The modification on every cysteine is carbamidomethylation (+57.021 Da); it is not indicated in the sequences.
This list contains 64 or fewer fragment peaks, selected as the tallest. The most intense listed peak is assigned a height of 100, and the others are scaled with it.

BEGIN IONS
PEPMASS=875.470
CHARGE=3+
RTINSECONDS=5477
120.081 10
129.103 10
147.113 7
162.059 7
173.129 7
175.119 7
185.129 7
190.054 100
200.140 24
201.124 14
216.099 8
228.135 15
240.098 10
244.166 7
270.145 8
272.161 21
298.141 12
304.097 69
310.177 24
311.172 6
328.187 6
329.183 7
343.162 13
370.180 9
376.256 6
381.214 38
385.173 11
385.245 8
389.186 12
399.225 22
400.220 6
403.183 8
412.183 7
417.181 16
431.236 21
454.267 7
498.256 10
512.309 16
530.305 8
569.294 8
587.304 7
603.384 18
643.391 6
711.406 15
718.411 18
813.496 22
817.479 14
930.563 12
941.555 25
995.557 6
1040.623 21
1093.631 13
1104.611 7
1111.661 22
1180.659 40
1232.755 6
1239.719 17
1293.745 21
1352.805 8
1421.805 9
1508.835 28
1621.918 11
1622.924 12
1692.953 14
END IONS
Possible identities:
1. [Acetyl]-M[Oxidation]NLDSLSLALSQISYLVDNLTKK, 99%
Molecular formula: C115H194N28O39S; From protein: CCR4-NOT transcription complex subunit 1 (CNOT1, A5YKK6); Residues: 1-23; Residues the ladder does not order: D4-L8, N19-L20, T21-K22
Peaks accounted for:
mz,ion
129.103,y1-H2O+
147.113,y1+
162.059,a1+
173.129,int. SL-CO
185.129,int. LA
190.054,b1+
200.140,int. NL-CO
201.124,int. SL
216.099,int. SQ
228.135,int. NL
240.098,b2-CH4SO+
272.161,int. SLA
304.097,b2+
311.172,int. LSQ-H2O
328.187,int. LVD
329.183,int. LSQ
343.162,int. NLD
376.256,y3+
385.245,int. LSLA
389.186,a3+
400.220,int. ALSQ
403.183,int. DSLS
417.181,b3+
603.384,y5+
711.406,y12++
718.411,y6+
817.479,y7+
930.563,y8+
1093.631,y9+
1104.611,y20++
1180.659,y10+
1293.745,y11+
1421.805,y12+
1508.835,y13+
1621.918,y14+
1622.924,y14+ isotope
1692.953,y15+

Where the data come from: In terms of species, the sample is from Homo sapiens. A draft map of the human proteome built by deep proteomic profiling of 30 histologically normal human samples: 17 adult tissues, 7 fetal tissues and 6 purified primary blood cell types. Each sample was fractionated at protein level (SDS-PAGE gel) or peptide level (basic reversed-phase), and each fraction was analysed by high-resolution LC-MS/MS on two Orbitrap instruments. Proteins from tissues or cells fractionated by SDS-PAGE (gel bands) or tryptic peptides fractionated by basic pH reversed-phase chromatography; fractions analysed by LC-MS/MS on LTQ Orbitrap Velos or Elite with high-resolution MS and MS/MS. Recorded for this sample: clinical group: histologically normal; time: fetal; material: heart; extract: basic reversed-phase peptide fractionation; method: basic reversed-phase fractionation, LTQ Orbitrap Elite; fraction: 02. Proteolysis: trypsin. For these spectra the fragmentation method was HCD.